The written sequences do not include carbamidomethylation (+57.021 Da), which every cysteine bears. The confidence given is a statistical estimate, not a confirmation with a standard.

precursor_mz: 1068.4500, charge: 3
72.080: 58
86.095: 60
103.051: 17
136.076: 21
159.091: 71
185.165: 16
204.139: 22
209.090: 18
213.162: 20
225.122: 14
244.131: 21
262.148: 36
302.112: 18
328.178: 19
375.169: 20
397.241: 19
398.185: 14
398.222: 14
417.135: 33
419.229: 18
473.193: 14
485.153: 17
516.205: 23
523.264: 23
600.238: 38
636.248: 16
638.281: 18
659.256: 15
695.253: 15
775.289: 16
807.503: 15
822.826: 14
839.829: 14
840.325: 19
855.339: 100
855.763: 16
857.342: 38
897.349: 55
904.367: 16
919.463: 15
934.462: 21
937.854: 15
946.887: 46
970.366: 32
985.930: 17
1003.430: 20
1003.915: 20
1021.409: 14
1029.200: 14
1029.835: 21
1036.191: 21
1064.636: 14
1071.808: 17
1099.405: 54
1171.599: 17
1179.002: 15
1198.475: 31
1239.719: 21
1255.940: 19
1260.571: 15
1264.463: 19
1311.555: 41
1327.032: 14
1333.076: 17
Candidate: RDDSYGYYDELDWDVIVEDGCDNFSR (high)
Modifications: only the fixed ones
Chemical formula: C138H191N35O52S
Mass error: +5.7 ppm
Share of listed intensity explained: 51%
Source protein: NADH dehydrogenase, subunit CD (Ubiquinone) (nuoCD, I3R386)
Measured neutral mass: 3202.328 Da
Residues whose order the peaks leave open: R1-Y7, Y8-E10, L11-W13, G20-C21, N23-F24, S25-R26
Ion assignments: immonium V (72.08), immonium L/I (86.10), immonium Y (136.08), immonium W (159.09), y2 (262.15), int DW (302.11), int DWDV (516.21), y4 (523.26), y5 (638.28), b13++ (839.83), b7-NH3 (840.33), y7 (855.34), b7 (857.34), b14++ (897.35), b15++ (946.89), y8 (970.37), b16++ (1003.43), y9 (1099.41), y10 (1198.48), b10 (1264.46), y11 (1311.56)

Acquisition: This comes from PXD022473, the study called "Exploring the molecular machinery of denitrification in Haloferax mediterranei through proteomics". The sample originates from Haloferax mediterranei ATCC 33500. Recorded for this sample: strain: R-4 (ATCC 33500); material: membrane fraction (detergent micelles); genotype: wild type; treatment: anaerobic with 50 mM nitrate (denitrifying); time: 6 days anaerobic incubation; medium: 20% salt water with 0.5% yeast extract; extract: Triton X-100 solubilised membrane proteins; method: reversed-phase peptide LC, positive ESI QTOF, Auto MS/MS. Digested with trypsin. Frag. method: CID.